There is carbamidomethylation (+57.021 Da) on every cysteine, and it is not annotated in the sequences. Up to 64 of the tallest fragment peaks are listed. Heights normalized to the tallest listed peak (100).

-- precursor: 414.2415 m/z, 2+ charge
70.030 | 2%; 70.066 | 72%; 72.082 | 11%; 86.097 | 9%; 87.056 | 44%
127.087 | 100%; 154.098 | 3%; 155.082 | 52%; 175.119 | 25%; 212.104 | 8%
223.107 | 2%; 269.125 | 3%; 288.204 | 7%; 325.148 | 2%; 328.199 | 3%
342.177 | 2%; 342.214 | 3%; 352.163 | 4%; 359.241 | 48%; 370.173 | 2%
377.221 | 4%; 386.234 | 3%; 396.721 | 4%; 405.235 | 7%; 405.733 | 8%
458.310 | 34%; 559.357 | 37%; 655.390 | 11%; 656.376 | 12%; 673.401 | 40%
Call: GPNTVAIR, probability 0.99
Elemental formula: C35H62N12O11; Monoisotopic mass: 826.4661 Da; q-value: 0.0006; Observed mass: 826.468 Da; Residues whose order the peaks leave open: G1-P2
Assigned peaks:
70.066  immonium P
72.082  immonium V
86.097  immonium L/I
87.056  immonium N
127.087  a(2)
155.082  b(2)
175.119  y(1)
212.104  int. PN
269.125  b(3)
288.204  y(2)
328.199  y(6)-H2O²⁺
342.177  a(4)
342.214  y(3)-NH3
352.163  b(4)-H2O
359.241  y(3)
370.173  b(4)
377.221  y(7)-NH3²⁺
405.235  p-H2O²⁺
458.310  y(4)
559.357  y(5)
655.390  y(6)-H2O
656.376  y(6)-NH3
673.401  y(6)

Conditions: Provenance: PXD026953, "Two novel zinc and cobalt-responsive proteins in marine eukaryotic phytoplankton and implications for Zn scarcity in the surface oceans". enzyme=trypsin. The data come from Q Exactive.